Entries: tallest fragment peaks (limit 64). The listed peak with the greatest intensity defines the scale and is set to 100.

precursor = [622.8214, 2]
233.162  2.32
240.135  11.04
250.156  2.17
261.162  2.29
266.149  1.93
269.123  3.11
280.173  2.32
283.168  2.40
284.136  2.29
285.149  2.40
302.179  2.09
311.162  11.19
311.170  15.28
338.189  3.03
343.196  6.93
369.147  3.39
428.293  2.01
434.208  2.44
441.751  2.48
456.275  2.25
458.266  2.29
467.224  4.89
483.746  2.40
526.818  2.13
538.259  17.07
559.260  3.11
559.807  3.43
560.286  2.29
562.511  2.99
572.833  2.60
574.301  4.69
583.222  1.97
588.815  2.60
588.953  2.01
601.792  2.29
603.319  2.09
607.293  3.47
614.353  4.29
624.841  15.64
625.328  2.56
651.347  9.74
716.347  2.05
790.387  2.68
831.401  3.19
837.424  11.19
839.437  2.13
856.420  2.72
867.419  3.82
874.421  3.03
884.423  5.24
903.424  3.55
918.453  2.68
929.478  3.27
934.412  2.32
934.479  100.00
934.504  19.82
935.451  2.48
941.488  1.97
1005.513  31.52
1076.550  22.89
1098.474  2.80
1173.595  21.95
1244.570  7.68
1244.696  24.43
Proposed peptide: APAAPWLAYER
P(correct): 0.50
Not ruled out: APAAPWIAYER (0.50)
The I/L forms fit the peaks equally well.
Neutral mass: 1243.628 Da
Interpreted peaks, taking the likeliest candidate: 240.135 is b3, 284.136 is internal PW, 311.170 is b4, 467.224 is y3, 538.259 is y4, 651.347 is y5, 837.424 is y6, 934.479 is y7, 941.488 is b9, 1005.513 is y8, 1076.550 is y9, 1173.595 is y10

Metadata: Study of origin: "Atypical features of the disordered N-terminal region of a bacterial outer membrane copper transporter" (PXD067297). Source species: Caulobacter vibrioides NA1000. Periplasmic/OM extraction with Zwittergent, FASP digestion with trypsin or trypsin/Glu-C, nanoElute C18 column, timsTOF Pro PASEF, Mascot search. Experimental condition: strain: NA1000; medium: PYE. enzyme=trypsin. The experiment used timsTOF Pro as its mass spectrometer.